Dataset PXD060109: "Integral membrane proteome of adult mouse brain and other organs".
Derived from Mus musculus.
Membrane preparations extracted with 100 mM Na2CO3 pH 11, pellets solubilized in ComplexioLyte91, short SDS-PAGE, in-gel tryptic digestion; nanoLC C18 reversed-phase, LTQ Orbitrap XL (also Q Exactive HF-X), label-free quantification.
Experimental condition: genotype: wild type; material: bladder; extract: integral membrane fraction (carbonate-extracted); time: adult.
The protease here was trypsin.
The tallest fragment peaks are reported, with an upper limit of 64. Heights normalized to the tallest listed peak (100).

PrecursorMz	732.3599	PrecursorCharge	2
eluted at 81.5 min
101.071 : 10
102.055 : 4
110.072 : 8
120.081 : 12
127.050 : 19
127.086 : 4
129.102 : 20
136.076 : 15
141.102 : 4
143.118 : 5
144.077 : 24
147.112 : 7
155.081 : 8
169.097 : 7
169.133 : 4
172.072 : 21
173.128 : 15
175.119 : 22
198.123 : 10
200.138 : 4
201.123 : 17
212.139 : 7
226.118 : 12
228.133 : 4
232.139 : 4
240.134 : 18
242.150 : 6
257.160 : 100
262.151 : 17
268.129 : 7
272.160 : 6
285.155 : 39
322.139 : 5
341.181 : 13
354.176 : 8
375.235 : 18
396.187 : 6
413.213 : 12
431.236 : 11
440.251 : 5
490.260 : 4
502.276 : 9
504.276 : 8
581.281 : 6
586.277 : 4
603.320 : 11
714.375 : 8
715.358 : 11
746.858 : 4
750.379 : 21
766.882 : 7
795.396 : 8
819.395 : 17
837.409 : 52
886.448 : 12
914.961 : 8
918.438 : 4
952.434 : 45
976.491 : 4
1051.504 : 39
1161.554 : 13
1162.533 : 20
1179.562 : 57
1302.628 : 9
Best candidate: [Carbamidomethyl]-NIQVDSPYDISR
Est. probability: 75%
Peak identities: [(175.12, "y1"), (262.15, "y2"), (375.24, "y3"), (490.26, "y4"), (750.38, "y6"), (837.41, "y7"), (952.43, "y8"), (1051.50, "y9"), (1179.56, "y10"), (172.07, "b1"), (285.16, "b2"), (413.21, "b3"), (819.40, "y7-H2O"), (1161.55, "y10-H2O"), (1162.53, "y10-NH3"), (581.28, "y10-H2O++"), (268.13, "b2-NH3"), (396.19, "b3-NH3"), (144.08, "a1"), (257.16, "a2"), (173.13, "IS-CO internal"), (200.14, "QV-CO internal"), (201.12, "IS internal"), (228.13, "QV internal"), (242.15, "IQ internal"), (101.07, "imm(Q)"), (136.08, "imm(Y)")]